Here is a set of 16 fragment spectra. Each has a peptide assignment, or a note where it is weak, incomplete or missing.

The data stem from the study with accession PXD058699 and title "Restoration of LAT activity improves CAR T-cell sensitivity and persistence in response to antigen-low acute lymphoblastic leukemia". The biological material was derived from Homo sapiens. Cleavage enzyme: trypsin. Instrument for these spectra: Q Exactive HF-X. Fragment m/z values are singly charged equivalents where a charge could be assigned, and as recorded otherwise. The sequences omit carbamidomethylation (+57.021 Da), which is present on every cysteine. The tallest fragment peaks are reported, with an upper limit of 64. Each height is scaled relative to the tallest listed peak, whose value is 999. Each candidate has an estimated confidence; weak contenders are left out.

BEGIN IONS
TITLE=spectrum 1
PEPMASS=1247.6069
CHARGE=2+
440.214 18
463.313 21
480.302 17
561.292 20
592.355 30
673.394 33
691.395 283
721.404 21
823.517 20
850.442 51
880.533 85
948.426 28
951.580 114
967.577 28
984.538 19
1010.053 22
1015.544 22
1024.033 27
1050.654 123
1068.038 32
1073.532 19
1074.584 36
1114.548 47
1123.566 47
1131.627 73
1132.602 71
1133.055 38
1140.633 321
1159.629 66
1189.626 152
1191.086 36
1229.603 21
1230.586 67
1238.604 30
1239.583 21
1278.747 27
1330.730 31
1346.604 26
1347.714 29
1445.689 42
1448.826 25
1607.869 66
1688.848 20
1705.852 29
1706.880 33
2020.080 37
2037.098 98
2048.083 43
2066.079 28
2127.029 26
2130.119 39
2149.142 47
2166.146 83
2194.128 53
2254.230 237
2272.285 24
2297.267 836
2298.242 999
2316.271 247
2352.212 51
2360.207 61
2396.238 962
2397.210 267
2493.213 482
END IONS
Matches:
- K[+4.0251]ES[+79.9663]K[+4.0251]EEETS[+79.9663]IDVAGK[+4.0251]PNEVTK[+4.0251] (more likely than not)
- K[+4.0251]ES[+79.9663]K[+4.0251]EEET[+79.9663]SIDVAGK[+4.0251]PNEVTK[+4.0251] (less likely)
Marked peaks for the first candidate: 463.313 (b4-H3PO4), 480.302 (y4), 561.292 (b4), 592.355 (b5-H3PO4), 673.394 (y6-H2O), 691.395 (y6), 721.404 (b6-H3PO4), 823.517 (y7), 850.442 (b7-H3PO4), 880.533 (y8), 948.426 (b7), 951.580 (y9), 984.538 (y18-H3PO4^2), 1050.654 (y10), 1068.038 (y19-H3PO4^2), 1123.566 (b20-H3PO4^2), 1238.604 (precursor-H2O^2), 1278.747 (y12), 1346.604 (b11-H3PO4), 1445.689 (b12-H3PO4), 1448.826 (y14-H3PO4), 1705.852 (b15-H3PO4), 1706.880 (y16-H3PO4), 2048.083 (y18-H2O), 2066.079 (y18)

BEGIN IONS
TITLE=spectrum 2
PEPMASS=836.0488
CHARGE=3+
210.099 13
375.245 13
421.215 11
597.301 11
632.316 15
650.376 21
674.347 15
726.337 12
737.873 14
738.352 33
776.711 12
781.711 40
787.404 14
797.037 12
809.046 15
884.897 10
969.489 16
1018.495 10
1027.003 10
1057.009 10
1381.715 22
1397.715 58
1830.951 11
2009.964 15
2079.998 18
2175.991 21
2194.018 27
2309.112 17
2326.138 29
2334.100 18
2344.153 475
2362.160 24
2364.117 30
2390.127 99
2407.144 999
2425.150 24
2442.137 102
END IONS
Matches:
- TLDS[+79.9663]DEER[+6.0201]PR[+6.0201]PAPPDWSHM[+15.9949]R[+6.0201] (about even)
- T[+79.9663]LDSDEER[+6.0201]PR[+6.0201]PAPPDWSHM[+15.9949]R[+6.0201] (less likely)
Marked peaks for the first candidate: 597.301 (b10-H3PO4^2), 674.347 (y5-CH4SO), 737.873 (y12^2), 738.352 (y5), 884.897 (b15^2), 1830.951 (y15-CH4SO), 2009.964 (y16), 2194.018 (y18-H3PO4)

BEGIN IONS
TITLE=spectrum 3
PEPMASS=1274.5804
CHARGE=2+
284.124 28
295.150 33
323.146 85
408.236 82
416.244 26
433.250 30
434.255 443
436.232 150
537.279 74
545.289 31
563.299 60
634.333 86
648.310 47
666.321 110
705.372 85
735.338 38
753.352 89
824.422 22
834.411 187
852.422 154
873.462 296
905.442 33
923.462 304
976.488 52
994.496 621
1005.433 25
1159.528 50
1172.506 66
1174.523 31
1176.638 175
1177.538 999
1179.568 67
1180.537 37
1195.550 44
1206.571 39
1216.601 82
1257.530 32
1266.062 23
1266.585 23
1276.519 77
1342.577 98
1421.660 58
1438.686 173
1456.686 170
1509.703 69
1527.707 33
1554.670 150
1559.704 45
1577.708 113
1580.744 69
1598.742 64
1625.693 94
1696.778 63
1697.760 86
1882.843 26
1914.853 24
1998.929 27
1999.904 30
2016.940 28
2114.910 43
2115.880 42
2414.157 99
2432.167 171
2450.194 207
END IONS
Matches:
- GGAHLTESVAAPDSGASS[+79.9663]PAAAEPGEK[+4.0251] (more likely than not)
- GGAHLTESVAAPDSGAS[+79.9663]SPAAAEPGEK[+4.0251] (less likely)
Marked peaks for the first candidate: 284.124 (internal APD), 295.150 (a4), 323.146 (b4), 408.236 (a5), 416.244 (y4-H2O), 434.255 (y4), 436.232 (b5), 537.279 (b6), 545.289 (y5-H2O), 563.299 (y5), 634.333 (y6), 648.310 (b7-H2O), 666.321 (b7), 705.372 (y7), 735.338 (b8-H2O), 753.352 (b8), 824.422 (a9), 834.411 (b9-H2O), 852.422 (b9), 873.462 (y9), 905.442 (b10-H2O), 923.462 (b10), 976.488 (b11-H2O), 994.496 (b11), 1206.571 (b13), 1266.062 (precursor-NH3^2), 1342.577 (y14), 1421.660 (b16), 1456.686 (y16-H3PO4), 1527.707 (y17-H3PO4), 1554.670 (y16), 1577.708 (b18-H3PO4), 1598.742 (y18-H3PO4), 1625.693 (y17), 1882.843 (y20), 2016.940 (b23-H3PO4), 2114.910 (b23)

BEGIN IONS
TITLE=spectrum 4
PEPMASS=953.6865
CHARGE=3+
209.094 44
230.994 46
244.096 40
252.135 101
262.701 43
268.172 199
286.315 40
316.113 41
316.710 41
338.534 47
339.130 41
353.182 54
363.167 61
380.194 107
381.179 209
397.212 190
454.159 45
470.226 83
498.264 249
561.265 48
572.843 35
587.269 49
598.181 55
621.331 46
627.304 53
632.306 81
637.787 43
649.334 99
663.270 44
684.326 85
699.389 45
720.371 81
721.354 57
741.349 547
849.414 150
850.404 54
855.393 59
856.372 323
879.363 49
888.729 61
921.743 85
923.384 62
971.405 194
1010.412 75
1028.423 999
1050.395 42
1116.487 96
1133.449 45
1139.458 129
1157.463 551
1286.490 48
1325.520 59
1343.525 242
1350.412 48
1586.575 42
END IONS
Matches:
- QPATPTAAES[+79.9663]S[+79.9663]EGEGEEGDDGGETESR[+6.0201] (about even)
- QPATPT[+79.9663]AAES[+79.9663]SEGEGEEGDDGGETESR[+6.0201] (less likely)
- QPATPT[+79.9663]AAESS[+79.9663]EGEGEEGDDGGETESR[+6.0201] (less likely)
- QPAT[+79.9663]PTAAES[+79.9663]SEGEGEEGDDGGETESR[+6.0201] (less likely)
Marked peaks for the first candidate: 209.094 (b2-NH3), 268.172 (y2), 316.113 (internal EGE), 380.194 (b4-H2O), 381.179 (b4-NH3), 397.212 (y3), 470.226 (internal PTAAE), 498.264 (y4), 627.304 (y5), 649.334 (b7-H2O), 663.270 (y13-H2O^2), 684.326 (y6), 720.371 (b8-H2O), 721.354 (b8-NH3), 741.349 (y7), 849.414 (b9-H2O), 850.404 (b9-NH3), 856.372 (y8), 971.405 (y9), 1010.412 (y10-H2O), 1028.423 (y10), 1139.458 (y11-H2O), 1157.463 (y11), 1286.490 (y12), 1325.520 (y13-H2O), 1343.525 (y13)

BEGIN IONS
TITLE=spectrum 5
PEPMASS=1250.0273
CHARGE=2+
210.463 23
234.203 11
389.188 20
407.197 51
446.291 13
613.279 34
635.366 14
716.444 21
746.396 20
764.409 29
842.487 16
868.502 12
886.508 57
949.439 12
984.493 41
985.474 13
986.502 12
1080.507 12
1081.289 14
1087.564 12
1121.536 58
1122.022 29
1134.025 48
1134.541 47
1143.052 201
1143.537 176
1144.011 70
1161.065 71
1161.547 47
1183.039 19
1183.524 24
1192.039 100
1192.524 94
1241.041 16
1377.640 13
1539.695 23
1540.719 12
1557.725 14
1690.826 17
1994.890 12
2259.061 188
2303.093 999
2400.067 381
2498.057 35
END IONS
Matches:
- ER[+6.0201]DHS[+79.9663]PT[+79.9663]PSVFNSDEER[+6.0201]YR[+6.0201] (about even)
- ER[+6.0201]DHS[+79.9663]PTPS[+79.9663]VFNSDEER[+6.0201]YR[+6.0201] (less likely)
Marked peaks for the first candidate: 389.188 (b3-H2O), 407.197 (b3), 613.279 (b5-H3PO4), 635.366 (y4), 746.396 (y5-H2O), 764.409 (y5), 949.439 (y7-NH3), 1080.507 (y8), 1241.041 (precursor-H2O^2), 1690.826 (y14-H3PO4), 1994.890 (y16-H3PO4)

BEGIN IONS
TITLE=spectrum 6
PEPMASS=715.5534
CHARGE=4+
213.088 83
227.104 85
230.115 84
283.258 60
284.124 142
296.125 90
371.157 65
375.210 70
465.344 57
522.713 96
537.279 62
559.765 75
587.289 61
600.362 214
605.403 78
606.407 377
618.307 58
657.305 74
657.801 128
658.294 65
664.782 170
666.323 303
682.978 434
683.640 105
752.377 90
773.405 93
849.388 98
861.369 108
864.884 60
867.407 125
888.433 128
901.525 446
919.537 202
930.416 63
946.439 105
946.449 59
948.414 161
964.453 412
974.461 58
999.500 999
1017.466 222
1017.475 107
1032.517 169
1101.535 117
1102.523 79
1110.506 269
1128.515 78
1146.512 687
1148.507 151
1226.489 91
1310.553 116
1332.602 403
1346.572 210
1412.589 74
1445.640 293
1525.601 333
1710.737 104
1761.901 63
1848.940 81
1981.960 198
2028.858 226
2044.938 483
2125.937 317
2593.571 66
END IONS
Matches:
- R[+6.0201]GGGDEESGEHTQVPADS[+79.9663]PDSQEEQK[+4.0251] (highly likely)
Cleavages seen: 8 of 25
Marked peaks: 537.279 (y4), 664.782 (b13-H2O^2), 752.377 (y6), 849.388 (y7-H2O), 864.884 (b17^2), 867.407 (y7), 946.439 (y8-H2O), 964.453 (y8), 1148.507 (y10-H3PO4), 1226.489 (b23^2), 1346.572 (b13), 1445.640 (b14), 1710.737 (b17-H2O)

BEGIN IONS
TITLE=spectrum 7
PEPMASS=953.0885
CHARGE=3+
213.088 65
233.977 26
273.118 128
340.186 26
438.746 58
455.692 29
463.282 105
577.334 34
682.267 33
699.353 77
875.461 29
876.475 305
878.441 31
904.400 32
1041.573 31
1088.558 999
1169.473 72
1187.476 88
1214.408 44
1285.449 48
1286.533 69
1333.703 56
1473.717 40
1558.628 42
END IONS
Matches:
- EEGS[+79.9663]LSDTEADAVSGQLPDPTTNPSAGK[+4.0251] (about even)
- EEGSLS[+79.9663]DTEADAVSGQLPDPTTNPSAGK[+4.0251] (less likely)
- EEGSLSDT[+79.9663]EADAVSGQLPDPTTNPSAGK[+4.0251] (less likely)
Marked peaks for the first candidate: 213.088 (internal PD), 273.118 (internal SGQ), 438.746 (y9^2), 463.282 (y5), 577.334 (y6), 876.475 (y9), 1088.558 (y11), 1187.476 (b12-H3PO4), 1214.408 (b11), 1285.449 (b12), 1286.533 (b13-H3PO4), 1558.628 (b16-H3PO4)

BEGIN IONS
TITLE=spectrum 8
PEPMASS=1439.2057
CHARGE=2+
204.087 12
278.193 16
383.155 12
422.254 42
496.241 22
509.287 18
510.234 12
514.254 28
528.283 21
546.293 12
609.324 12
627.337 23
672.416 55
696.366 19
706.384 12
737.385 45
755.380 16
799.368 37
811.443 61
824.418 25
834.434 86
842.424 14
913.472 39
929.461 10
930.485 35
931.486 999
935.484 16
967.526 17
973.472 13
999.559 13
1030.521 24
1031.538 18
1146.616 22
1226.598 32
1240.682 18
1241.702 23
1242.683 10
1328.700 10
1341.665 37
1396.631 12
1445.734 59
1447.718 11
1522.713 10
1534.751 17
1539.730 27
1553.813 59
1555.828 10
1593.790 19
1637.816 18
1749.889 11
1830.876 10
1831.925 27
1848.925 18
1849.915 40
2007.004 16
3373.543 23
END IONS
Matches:
- EAEALLQSMGLT[+79.9663]PESPIVPPPMSPSSK[+4.0251] (highly likely)
- EAEALLQSMGLTPES[+79.9663]PIVPPPMSPSSK[+4.0251] (less likely)
Cleavages seen: 12 of 26
Marked peaks for the first candidate: 383.155 (b4-H2O), 422.254 (y4), 496.241 (b5-H2O), 509.287 (y5), 514.254 (b5), 609.324 (b6-H2O), 627.337 (b6), 737.385 (y7), 755.380 (b7), 824.418 (b8-H2O), 834.434 (y8), 842.424 (b8), 913.472 (y9-H2O), 931.486 (y9), 973.472 (b9), 1226.598 (b12-H3PO4), 1240.682 (y12), 1539.730 (b15-H3PO4), 1553.813 (y15), 1749.889 (b17-H3PO4), 1830.876 (y17-NH3), 1848.925 (b18-H3PO4), 1849.915 (b18-H3PO4 M+1)

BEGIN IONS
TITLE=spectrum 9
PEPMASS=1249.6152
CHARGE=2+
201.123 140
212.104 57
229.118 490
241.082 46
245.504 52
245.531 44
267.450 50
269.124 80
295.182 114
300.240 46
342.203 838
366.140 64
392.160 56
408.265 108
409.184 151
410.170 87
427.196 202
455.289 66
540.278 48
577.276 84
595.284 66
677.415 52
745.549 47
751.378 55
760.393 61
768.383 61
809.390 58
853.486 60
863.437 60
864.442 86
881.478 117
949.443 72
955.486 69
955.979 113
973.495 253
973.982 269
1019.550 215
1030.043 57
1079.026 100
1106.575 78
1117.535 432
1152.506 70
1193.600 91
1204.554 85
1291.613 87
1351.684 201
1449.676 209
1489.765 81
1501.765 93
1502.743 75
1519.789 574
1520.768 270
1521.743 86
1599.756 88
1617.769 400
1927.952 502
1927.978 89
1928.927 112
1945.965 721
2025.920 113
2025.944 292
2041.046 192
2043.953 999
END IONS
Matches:
- DLILPNGGTPAGTSSPASSSS[+79.9663]LLNR[+6.0201] (about even)
- DLILPNGGTPAGTSSPASSS[+79.9663]SLLNR[+6.0201] (about even)
- DLILPNGGTPAGTSSPASS[+79.9663]SSLLNR[+6.0201] (less likely)
- DLILPNGGTPAGTSSPAS[+79.9663]SSSLLNR[+6.0201] (less likely)
Marked peaks for the first candidate: 201.123 (a2), 212.104 (internal PN), 229.118 (b2), 269.124 (internal PNG), 295.182 (y2), 342.203 (b3), 408.265 (y3), 427.196 (internal PNGGT), 455.289 (b4), 677.415 (y6-H3PO4), 760.393 (y16-H3PO4^2), 809.390 (y16^2), 853.486 (a9), 864.442 (b9-NH3), 881.478 (b9), 949.443 (y8), 973.495 (y21-H3PO4^2), 1019.550 (y10-H3PO4), 1030.043 (y22-H3PO4^2), 1079.026 (y22^2), 1106.575 (b12), 1117.535 (y10), 1204.554 (y11), 1291.613 (y12), 1351.684 (y14-H3PO4), 1449.676 (y14), 1519.789 (y16-H3PO4), 1599.756 (y16-H2O), 1617.769 (y16), 1945.965 (y21-H3PO4), 2025.944 (y21-H2O), 2043.953 (y21)

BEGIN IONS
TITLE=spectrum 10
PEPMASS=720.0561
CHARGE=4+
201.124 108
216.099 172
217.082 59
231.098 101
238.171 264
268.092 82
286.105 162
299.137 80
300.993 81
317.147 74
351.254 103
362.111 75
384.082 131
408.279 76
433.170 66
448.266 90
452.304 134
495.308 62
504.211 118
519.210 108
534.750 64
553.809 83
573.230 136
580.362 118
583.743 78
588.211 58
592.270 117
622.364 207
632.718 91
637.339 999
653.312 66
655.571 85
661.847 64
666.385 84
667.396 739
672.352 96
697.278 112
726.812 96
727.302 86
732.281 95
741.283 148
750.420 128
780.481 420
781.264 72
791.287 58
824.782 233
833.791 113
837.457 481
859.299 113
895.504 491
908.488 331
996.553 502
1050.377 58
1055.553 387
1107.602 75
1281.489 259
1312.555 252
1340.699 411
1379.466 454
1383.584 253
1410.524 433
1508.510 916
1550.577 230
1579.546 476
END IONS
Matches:
- GLR[+6.0201]DSHS[+79.9663]S[+79.9663]EEDEASSQTDLSQTISK[+4.0251] (more likely than not)
- GLR[+6.0201]DS[+79.9663]HS[+79.9663]SEEDEASSQTDLSQTISK[+4.0251] (less likely)
- GLR[+6.0201]DS[+79.9663]HSS[+79.9663]EEDEASSQTDLSQTISK[+4.0251] (less likely)
Marked peaks for the first candidate: 201.124 (internal LS), 216.099 (internal SQ), 217.082 (internal TD), 238.171 (y2), 299.137 (internal SQT-H2O), 317.147 (internal SQT), 351.254 (y3), 448.266 (b4), 452.304 (y4), 519.210 (b9-H3PO4^2), 553.809 (y10-H2O^2), 580.362 (y5), 632.718 (b10^2), 667.396 (y6), 672.352 (b6), 741.283 (b13-H3PO4^2), 780.481 (y7), 781.264 (b13-H2O^2), 824.782 (b14-H2O^2), 833.791 (b14^2), 895.504 (y8), 996.553 (y9), 1281.489 (b11-H3PO4), 1379.466 (b11), 1410.524 (b12-H3PO4), 1508.510 (b12), 1579.546 (b13)

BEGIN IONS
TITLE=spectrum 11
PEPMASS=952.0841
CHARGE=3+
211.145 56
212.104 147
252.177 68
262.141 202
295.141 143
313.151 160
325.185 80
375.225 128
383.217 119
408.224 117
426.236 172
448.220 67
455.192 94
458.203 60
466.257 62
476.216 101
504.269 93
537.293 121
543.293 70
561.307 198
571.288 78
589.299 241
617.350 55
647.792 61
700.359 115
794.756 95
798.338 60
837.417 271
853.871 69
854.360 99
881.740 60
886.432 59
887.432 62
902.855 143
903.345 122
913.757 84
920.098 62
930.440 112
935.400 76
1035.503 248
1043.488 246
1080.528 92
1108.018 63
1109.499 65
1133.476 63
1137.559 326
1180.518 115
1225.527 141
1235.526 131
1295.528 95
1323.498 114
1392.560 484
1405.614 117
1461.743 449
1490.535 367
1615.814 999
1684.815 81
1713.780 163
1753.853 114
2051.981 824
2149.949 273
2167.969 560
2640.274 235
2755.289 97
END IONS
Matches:
- LPNTYPNSSS[+79.9663]PGPGGLGGSVHYAT[+79.9663]MAR[+6.0201] (highly likely)
- LPNTYPNSS[+79.9663]SPGPGGLGGSVHYAT[+79.9663]MAR[+6.0201] (less likely)
- LPNTYPNS[+79.9663]SSPGPGGLGGSVHYAT[+79.9663]MAR[+6.0201] (less likely)
Cleavages seen: 14 of 26
Marked peaks for the first candidate: 211.145 (b2), 212.104 (internal PN), 252.177 (y2), 295.141 (internal PNT-H2O), 313.151 (internal PNT), 325.185 (b3), 383.217 (y3), 408.224 (b4-H2O), 426.236 (b4), 466.257 (y4-H3PO4), 476.216 (internal PNTY), 537.293 (y5-H3PO4), 561.307 (a5), 571.288 (b5-H2O), 589.299 (b5), 700.359 (y6-H3PO4), 798.338 (y6), 837.417 (y7-H3PO4), 887.432 (b8), 935.400 (y7), 1043.488 (b10-H3PO4), 1080.528 (y10-H3PO4), 1133.476 (y22^2), 1137.559 (y11-H3PO4), 1235.526 (y11), 1295.528 (b12), 1392.560 (b13), 1405.614 (y13), 1461.743 (y15-H3PO4), 1615.814 (y17-H3PO4), 1713.780 (y17), 2167.969 (y22-H3PO4)

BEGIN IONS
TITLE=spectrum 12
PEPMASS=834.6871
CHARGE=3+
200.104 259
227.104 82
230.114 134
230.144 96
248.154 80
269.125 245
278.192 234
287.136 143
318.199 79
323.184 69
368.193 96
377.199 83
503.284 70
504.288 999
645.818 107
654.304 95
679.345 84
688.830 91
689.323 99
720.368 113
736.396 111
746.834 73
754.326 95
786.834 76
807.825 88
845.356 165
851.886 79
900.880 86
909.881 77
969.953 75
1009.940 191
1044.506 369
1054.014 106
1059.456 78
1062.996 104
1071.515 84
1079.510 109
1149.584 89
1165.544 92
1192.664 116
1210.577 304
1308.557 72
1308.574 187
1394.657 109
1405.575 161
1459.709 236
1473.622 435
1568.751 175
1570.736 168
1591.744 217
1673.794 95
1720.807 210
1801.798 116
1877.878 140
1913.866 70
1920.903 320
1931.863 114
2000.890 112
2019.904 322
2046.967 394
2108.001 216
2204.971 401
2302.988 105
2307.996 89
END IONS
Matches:
- AQSVSLEGS[+79.9663]APSPS[+79.9663]PMHSHHHR[+6.0201] (more likely than not)
- AQSVSLEGSAPS[+79.9663]PS[+79.9663]PMHSHHHR[+6.0201] (less likely)
Marked peaks for the first candidate: 200.104 (b2), 269.125 (b3-H2O), 287.136 (b3), 318.199 (y2), 368.193 (b4-H2O), 679.345 (y5), 845.356 (y15-H3PO4^2), 909.881 (y16-H3PO4^2), 1009.940 (y18-H3PO4^2), 1044.506 (y8), 1210.577 (y10-H3PO4), 1308.557 (y10), 1394.657 (y12-H3PO4), 1931.863 (y17-H3PO4), 2204.971 (y20-H3PO4)

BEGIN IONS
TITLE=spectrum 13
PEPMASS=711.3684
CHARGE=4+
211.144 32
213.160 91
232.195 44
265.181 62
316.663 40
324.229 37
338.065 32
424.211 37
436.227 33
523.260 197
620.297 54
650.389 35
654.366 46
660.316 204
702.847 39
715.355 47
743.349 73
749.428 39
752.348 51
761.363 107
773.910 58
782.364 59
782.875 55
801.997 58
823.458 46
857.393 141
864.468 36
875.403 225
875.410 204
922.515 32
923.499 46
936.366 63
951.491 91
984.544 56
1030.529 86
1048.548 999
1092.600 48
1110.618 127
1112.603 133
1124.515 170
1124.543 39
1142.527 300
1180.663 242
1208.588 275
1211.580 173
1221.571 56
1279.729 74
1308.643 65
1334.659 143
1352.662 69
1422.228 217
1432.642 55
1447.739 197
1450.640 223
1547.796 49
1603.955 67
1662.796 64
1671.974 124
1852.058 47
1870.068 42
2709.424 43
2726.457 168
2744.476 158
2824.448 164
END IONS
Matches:
- R[+6.0201]TGSDHTNPTS[+79.9663]PLLVK[+4.0251]PSDLLEENK[+4.0251] (more likely than not)
- R[+6.0201]TGSDHTNPT[+79.9663]SPLLVK[+4.0251]PSDLLEENK[+4.0251] (less likely)
Marked peaks for the first candidate: 211.144 (internal PL), 213.160 (internal LV), 232.195 (internal VK[+4.0251]), 265.181 (y2), 324.229 (internal PLL), 523.260 (b5), 620.297 (b12-H3PO4^2), 660.316 (b6), 743.349 (b7-H2O), 749.428 (y6), 761.363 (b7), 782.364 (b14^2), 857.393 (b8-H2O), 864.468 (y7), 875.403 (b8), 951.491 (y8), 984.544 (y17^2), 1030.529 (y9-H2O), 1048.548 (y9), 1142.527 (b11-H3PO4), 1180.663 (y10), 1279.729 (y11), 1352.662 (b13-H3PO4), 1432.642 (b13-H2O), 1450.640 (b13), 1662.796 (b15), 1671.974 (y15-H3PO4), 1870.068 (y17-H3PO4)

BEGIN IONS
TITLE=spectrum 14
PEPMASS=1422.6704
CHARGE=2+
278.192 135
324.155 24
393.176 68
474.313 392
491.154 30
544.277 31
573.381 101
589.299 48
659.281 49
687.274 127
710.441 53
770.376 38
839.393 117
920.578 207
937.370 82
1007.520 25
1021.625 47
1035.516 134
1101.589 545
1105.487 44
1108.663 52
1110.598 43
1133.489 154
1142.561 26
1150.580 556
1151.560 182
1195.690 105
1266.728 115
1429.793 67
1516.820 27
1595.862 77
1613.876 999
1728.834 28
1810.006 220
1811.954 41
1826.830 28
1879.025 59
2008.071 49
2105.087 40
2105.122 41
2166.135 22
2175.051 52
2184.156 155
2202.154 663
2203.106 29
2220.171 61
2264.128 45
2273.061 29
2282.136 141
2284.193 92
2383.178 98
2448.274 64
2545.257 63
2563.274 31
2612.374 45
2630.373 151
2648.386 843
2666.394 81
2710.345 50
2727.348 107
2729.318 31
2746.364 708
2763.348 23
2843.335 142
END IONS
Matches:
- ISYT[+79.9663]PPES[+79.9663]PVPSYASSTPLHVPVPR[+6.0201] (highly likely)
- IS[+79.9663]YTPPES[+79.9663]PVPSYASSTPLHVPVPR[+6.0201] (less likely)
Cleavages seen: 15 of 24
Marked peaks for the first candidate: 278.192 (y2), 324.155 (internal PPE), 474.313 (y4), 491.154 (internal PPES[+79.9663]), 544.277 (b5-H3PO4), 573.381 (y5), 687.274 (internal PPES[+79.9663]PV), 710.441 (y6), 770.376 (b7-H3PO4), 920.578 (y8), 937.370 (b8-H3PO4), 1021.625 (y9), 1101.589 (y21-H3PO4^2), 1108.663 (y10), 1133.489 (b10-H3PO4), 1150.580 (y21^2), 1195.690 (y11), 1266.728 (y12), 1429.793 (y13), 1516.820 (y14), 1595.862 (y15-H2O), 1613.876 (y15), 1810.006 (y17), 1879.025 (y18-H3PO4), 2008.071 (y19-H3PO4), 2105.122 (y20-H3PO4), 2202.154 (y21-H3PO4), 2203.106 (y20), 2273.061 (b21-H3PO4), 2282.136 (y21-H2O), 2383.178 (y22-H3PO4)

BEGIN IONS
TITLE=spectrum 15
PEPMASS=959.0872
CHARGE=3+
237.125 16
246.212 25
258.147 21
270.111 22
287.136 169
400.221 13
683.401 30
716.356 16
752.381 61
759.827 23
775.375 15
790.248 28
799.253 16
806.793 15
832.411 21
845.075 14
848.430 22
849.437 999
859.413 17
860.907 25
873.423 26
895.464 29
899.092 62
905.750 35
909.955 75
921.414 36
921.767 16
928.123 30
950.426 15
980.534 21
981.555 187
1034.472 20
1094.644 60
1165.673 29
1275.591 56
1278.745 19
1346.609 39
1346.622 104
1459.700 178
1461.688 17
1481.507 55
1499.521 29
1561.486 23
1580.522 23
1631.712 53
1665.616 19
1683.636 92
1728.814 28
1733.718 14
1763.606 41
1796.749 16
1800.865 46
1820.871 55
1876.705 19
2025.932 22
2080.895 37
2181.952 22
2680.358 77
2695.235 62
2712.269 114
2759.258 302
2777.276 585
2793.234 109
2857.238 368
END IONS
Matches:
- EDS[+79.9663]M[+15.9949]EDR[+6.0201]GEEDDSLAIK[+4.0251]PPQQMSR[+6.0201] (highly likely)
Cleavages seen: 7 of 23
Marked peaks: 683.401 (y12^2), 752.381 (y6), 790.248 (b13-H2O^2), 799.253 (b13^2), 832.411 (y7-NH3), 849.437 (y7), 981.555 (y8), 1094.644 (y9), 1165.673 (y10), 1278.745 (y11), 1499.521 (b13-H3PO4), 1683.636 (b15-H3PO4), 1763.606 (b15-H2O), 1796.749 (b16-H3PO4), 1876.705 (b16-H2O)

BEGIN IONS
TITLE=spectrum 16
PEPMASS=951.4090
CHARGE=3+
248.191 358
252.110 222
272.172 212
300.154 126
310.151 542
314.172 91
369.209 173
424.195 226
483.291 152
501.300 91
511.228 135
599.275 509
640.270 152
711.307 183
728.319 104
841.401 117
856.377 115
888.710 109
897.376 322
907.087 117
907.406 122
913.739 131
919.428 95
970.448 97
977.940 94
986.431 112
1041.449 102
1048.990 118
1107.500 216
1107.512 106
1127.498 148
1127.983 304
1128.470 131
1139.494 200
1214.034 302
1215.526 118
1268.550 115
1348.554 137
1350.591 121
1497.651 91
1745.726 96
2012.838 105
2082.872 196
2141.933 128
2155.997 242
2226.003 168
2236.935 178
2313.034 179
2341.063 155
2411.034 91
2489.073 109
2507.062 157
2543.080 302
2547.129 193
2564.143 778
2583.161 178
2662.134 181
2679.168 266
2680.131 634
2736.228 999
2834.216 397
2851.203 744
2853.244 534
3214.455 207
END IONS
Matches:
- TAHNSEAADLEESFNEHELEPSS[+79.9663]PK[+4.0251] (highly likely)
- TAHNSEAADLEESFNEHELEPS[+79.9663]SPK[+4.0251] (less likely)
Cleavages seen: 17 of 24
Marked peaks for the first candidate: 248.191 (y2), 300.154 (internal ADL), 310.151 (b3), 424.195 (b4), 501.300 (y5-H3PO4), 511.228 (b5), 599.275 (y5), 640.270 (b6), 711.307 (b7), 728.319 (y6), 841.401 (y7), 897.376 (b9), 970.448 (y8), 1107.500 (y9), 1139.494 (b11), 1268.550 (b12), 1350.591 (y11), 1497.651 (y12), 1745.726 (b16), 2141.933 (y18), 2236.935 (b20-NH3), 2411.034 (y21-H2O), 2507.062 (b23-H3PO4), 2543.080 (y22), 2662.134 (y23-H2O), 2680.131 (y23)